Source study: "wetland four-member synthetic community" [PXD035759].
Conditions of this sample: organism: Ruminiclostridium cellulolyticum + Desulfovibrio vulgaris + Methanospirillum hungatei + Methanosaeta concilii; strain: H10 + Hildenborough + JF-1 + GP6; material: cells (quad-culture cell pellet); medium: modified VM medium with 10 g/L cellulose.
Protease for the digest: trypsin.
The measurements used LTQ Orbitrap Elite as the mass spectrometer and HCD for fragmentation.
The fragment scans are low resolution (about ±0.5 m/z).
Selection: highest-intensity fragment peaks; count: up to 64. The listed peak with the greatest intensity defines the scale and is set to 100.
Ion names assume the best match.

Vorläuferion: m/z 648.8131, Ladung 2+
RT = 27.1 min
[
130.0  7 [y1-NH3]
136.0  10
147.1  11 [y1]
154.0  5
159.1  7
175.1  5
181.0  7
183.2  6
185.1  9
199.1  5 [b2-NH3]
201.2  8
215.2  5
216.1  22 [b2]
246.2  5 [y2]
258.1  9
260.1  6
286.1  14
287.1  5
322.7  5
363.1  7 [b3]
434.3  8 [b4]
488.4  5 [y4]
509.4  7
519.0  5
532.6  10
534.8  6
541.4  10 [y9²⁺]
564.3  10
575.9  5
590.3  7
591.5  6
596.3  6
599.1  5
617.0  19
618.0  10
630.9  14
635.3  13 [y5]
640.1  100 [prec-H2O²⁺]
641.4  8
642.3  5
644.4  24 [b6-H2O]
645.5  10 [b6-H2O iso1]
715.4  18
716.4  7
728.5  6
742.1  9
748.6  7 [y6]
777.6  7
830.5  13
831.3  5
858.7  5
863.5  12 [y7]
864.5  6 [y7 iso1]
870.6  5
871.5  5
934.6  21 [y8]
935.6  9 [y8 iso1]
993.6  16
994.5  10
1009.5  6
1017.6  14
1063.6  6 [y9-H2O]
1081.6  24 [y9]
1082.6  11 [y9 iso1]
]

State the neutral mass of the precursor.
1295.612 Da, the result of (m/z minus 1.00728) times 2.

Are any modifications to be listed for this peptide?
Yes, this peptide has oxidation on M3 and oxidation on M7.

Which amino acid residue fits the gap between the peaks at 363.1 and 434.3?
A difference of 71.2 is observed; it matches alanine (A), residue mass 71.0.

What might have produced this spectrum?
SQM[Oxidation]ADIM[Oxidation]ELVK
Assignment confidence: almost certain, 99%
Other contenders: -

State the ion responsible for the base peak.
The signal at m/z 640.1 is annotated prec-H2O²⁺: the whole peptide after loss of water.

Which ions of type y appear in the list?
y1, y2, y4, y5, y6, y7, y8 and y9.

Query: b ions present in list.
b2, b3 and b4.